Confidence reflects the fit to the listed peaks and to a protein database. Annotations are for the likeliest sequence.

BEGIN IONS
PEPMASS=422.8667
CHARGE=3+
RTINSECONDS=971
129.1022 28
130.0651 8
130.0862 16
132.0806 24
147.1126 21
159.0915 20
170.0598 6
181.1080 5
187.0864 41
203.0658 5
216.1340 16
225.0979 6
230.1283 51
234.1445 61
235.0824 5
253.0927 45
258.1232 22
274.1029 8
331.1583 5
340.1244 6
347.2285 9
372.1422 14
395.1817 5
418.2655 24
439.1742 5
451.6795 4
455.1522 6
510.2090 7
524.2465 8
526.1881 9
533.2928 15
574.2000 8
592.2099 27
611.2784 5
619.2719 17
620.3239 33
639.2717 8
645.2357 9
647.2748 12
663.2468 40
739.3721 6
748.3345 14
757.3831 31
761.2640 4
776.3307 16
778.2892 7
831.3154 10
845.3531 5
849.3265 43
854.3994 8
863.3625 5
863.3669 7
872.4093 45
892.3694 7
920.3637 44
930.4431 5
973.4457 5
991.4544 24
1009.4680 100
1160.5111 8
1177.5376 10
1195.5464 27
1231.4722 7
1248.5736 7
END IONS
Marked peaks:
129.1022  y1-18
130.0862  y1-17
147.1126  y1
159.0915  imm(W)
203.0658  internal SD
216.1340  y2-18
225.0979  internal HS
230.1283  a2
234.1445  y2
253.0927  internal HD
258.1232  b2
274.1029  internal SDA
340.1244  internal DHS
347.2285  y3
395.1817  b3
418.2655  y4
439.1742  internal WHD
451.6795  b8-18^2
455.1522  internal DHSD
510.2090  b4
533.2928  y5
620.3239  y6
739.3721  y7-18
757.3831  y7
831.3154  b7-18
849.3265  b7
854.3994  y8-18
872.4093  y8
892.3694  a8
920.3637  b8
991.4544  y9-18
1009.4680  y9
1177.5376  y10-18
1195.5464  y10
Hits:
  AWHDHSDAISK, probability 99%
Precursor error: -0.5 ppm
Intensity explained: 69%
Cleavages seen: 10 of 10
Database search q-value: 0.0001
Species: Staphylococcus aureus
Residues the ladder does not order: none

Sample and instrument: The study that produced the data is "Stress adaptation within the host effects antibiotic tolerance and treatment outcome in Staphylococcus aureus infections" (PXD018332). Sample species: Staphylococcus aureus. The protease here was trypsin. Source instrument: Q Exactive.